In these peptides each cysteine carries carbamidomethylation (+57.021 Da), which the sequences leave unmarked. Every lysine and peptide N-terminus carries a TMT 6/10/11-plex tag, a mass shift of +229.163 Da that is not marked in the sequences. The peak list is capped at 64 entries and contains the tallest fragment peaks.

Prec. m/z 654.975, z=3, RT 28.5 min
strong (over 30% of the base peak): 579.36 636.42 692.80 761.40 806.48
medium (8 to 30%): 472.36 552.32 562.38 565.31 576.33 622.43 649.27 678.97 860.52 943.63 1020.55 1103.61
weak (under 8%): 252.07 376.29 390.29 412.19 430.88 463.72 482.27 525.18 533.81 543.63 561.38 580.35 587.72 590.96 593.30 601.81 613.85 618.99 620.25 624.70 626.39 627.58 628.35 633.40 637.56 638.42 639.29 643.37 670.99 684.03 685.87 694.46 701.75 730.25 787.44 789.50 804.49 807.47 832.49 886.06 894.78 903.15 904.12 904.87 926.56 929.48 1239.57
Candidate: CGEGQVCHNLPGSYR
Posterior probability: 99%
Competing matches: none found
PTMs: only the fixed ones; Explained intensity: 76%; Protein: Fibulin-2 (FBLN2, P98095); Position in protein: 869-883; Species: Homo sapiens; Precursor neutral mass: 1961.903 Da; Order not shown by the fragments: G2-E3, G12-R15
Fragment ions: 482.27 = y4, 579.36 = y5, 806.48 = y7, 943.63 = y8, 472.36 = y8 2+, 1103.61 = y9, 552.32 = y9 2+, 601.81 = y10 2+, 694.46 = y12 2+, 787.44 = y14 2+, 390.29 = b1, 576.33 = b3, 633.40 = b4, 761.40 = b5, 860.52 = b6, 1020.55 = b7, 636.42 = b9 2+, 692.80 = b10 2+, 561.38 = y5-H2O, 562.38 = y5-NH3, 789.50 = y7-NH3, 926.56 = y8-NH3, 832.49 = a6, 649.27 = precursor-H2O 3+, 580.35 = y5 13C, 807.47 = y7 13C

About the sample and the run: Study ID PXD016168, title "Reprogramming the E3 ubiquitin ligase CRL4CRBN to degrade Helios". Sample species: Homo sapiens. The digest was prepared with trypsin. Recorded with CID fragmentation (instrument: Orbitrap Fusion Lumos). Expect fragment mass errors of up to 0.5 m/z.